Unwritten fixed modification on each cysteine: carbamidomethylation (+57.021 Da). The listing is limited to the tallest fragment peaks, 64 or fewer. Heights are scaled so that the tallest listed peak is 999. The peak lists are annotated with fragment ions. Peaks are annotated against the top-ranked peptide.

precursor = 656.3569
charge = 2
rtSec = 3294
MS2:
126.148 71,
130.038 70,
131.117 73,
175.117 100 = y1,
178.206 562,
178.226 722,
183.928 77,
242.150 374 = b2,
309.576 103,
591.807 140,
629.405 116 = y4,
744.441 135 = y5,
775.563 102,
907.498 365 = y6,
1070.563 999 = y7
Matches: {"LQYYDK(gg)VLR": 0.99}
Mods: a diglycine remnant of ubiquitin on K6 | Molecular formula: C60H94N16O17 | Calculated mass: 1310.6983 Da | Mass error: +0.7 ppm | Share of listed intensity explained: 52% | Bonds covered: 5 of 8 | Protein: Nuclear pore complex protein Nup160 (NUP160, Q12769) | Species: Homo sapiens | Precursor neutral mass: 1310.699 Da | Order taken from the database: L1-Q2, K6-L8

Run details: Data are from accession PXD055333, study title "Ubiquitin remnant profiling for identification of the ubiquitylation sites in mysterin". The sample was taken from Homo sapiens. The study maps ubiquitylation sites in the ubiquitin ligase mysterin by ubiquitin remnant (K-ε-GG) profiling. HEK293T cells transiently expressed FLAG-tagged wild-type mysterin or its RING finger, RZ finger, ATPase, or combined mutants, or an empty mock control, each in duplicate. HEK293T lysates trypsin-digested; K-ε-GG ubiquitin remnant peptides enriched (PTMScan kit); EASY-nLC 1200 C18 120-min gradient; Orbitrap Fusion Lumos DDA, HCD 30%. Sample conditions: strain: HEK293T; material: cells; extract: K-ε-GG ubiquitin remnant peptide enrichment. Cleaved with trypsin. Instrument: Orbitrap Fusion Lumos; fragmentation: HCD.